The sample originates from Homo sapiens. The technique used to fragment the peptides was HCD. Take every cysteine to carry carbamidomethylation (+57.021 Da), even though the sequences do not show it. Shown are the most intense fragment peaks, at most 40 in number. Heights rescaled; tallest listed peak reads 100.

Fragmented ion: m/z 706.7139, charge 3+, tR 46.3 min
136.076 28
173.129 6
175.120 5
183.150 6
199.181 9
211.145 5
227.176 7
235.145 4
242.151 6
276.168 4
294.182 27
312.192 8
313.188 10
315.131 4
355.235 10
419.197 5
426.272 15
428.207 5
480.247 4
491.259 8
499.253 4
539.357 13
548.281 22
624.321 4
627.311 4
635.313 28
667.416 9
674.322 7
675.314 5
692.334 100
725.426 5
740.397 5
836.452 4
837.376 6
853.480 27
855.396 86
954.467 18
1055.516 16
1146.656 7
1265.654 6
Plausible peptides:
- ILQALQGEPLTVYGSGSQTR | very strong, 99%
Mods: none
Molecular formula: C92H152N26O31
Calculated mass: 2117.1117 Da
Backbone bonds with an ion: 15 of 19
Protein: UDP-glucuronic acid decarboxylase 1 (UXS1, Q8NBZ7)
Residues: 278-297
Organism: Homo sapiens
Measured neutral mass: 2117.120 Da
Order not shown by the fragments: G7-E8, P9-L10, S17-Q18
Peaks accounted for: 175.120 is y1, 276.168 is y2, 491.259 is y4, 548.281 is y5, 635.313 is y6, 692.334 is y7, 855.396 is y8, 428.207 is y8(2+), 954.467 is y9, 1055.516 is y10, 1265.654 is y12, 227.176 is b2, 355.235 is b3, 426.272 is b4, 539.357 is b5, 667.416 is b6, 853.480 is b8, 674.322 is y7-H2O, 675.314 is y7-NH3, 419.197 is y8-H2O(2+), 624.321 is y12-H2O(2+), 836.452 is b8-NH3, 1146.656 is b11-H2O, 199.181 is a2, 183.150 is int. PL-CO, 211.145 is int. PL, 242.151 is int. LQ, 294.182 is int. PLT-H2O, 312.192 is int. PLT, 313.188 is int. LQA, 315.131 is int. QGE, 136.076 is immonium Y